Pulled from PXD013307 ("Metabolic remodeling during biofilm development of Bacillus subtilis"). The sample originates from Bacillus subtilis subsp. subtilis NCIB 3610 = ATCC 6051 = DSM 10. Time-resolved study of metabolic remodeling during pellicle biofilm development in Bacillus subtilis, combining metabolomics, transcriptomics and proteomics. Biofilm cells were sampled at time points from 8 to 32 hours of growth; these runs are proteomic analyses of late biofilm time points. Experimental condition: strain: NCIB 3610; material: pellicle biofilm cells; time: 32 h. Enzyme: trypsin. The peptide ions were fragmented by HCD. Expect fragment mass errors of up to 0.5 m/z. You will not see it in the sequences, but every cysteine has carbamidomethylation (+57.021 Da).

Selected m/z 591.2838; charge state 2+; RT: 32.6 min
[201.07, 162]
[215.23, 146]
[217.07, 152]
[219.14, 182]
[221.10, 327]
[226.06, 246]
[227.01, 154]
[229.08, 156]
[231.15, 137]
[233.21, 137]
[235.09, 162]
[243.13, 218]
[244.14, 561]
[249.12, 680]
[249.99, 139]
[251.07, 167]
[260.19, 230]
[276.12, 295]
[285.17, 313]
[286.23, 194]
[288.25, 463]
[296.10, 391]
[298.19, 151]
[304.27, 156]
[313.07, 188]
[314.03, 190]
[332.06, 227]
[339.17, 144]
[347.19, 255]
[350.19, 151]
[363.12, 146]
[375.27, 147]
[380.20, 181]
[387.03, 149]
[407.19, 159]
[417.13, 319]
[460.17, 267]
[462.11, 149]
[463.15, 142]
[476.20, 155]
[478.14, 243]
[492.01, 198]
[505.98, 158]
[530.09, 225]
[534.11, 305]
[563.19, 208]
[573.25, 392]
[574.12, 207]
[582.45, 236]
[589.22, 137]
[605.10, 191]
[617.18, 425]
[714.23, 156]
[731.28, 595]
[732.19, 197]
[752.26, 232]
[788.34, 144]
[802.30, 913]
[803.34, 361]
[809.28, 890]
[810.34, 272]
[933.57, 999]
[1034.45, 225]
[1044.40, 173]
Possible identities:
- M[Oxidation]TMANSLELR [0.90]
Molecular formula: C47H84N14O17S2
Calculated monoisotopic mass: 1180.5580 Da
Matched intensity: 36%
Bond coverage: 8 of 9
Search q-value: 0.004
Order not shown by the fragments: L9-R10
Interpreted peaks:
933.57	y8
802.30	y7
249.12	b2
731.28	y6
288.25	y2
617.18	y5
803.34	y7 iso1
221.10	a2
417.13	y3
582.45	prec-H2O(2+)
530.09	y4
1034.45	y9
732.19	y6 iso1
380.20	b3